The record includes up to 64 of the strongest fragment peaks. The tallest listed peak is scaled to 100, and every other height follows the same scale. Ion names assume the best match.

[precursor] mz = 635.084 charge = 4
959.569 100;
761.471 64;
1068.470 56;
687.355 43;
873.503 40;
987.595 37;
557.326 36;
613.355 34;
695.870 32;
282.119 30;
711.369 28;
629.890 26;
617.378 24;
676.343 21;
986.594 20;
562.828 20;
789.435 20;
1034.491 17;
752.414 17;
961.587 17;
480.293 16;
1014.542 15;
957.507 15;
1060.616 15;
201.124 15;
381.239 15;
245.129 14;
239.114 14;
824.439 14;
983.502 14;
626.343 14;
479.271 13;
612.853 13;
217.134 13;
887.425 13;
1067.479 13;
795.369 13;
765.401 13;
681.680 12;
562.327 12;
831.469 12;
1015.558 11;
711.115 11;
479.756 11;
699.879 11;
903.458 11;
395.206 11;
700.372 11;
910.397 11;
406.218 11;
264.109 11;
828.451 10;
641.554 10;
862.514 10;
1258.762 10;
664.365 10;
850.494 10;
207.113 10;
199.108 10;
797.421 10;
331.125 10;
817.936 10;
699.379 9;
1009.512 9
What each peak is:
m/z 761.471: y6
m/z 381.239: y6++
m/z 862.514: y7
m/z 959.569: y8
m/z 480.293: y8++
m/z 1060.616: y9
m/z 695.870: y12++
m/z 752.414: y13++
m/z 817.936: y14++
m/z 797.421: y21+++
m/z 245.129: b2
m/z 395.206: b7++
m/z 903.458: b8
m/z 1034.491: b9
m/z 687.355: y12-NH3++
m/z 217.134: a2
m/z 331.125: TDN internal
Sequence: FPSIKTDNMLSDQTPTPTRFLK
Est. probability: 90%
Other possibilities: none
Chemical formula: C113H181N29O35S; Theoretical neutral mass: 2536.2996 Da; Explained intensity: 34%; Bond coverage: 10 of 21; Source protein: Cyclic AMP-responsive element-binding protein 5 (CREB5, Q02930); Species: Homo sapiens; Precursor neutral mass: 2536.307 Da; Residues whose order the peaks leave open: S3-D7, S11-Q13, P17-K22

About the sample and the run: The sample was sourced from Homo sapiens. Sample conditions: strain: U2OS; treatment: hydroxyurea; time: 24 h; extract: His10-SUMO-2 conjugate purification (denaturing). Proteolytic enzyme: trypsin. Fragmentation was carried out by HCD.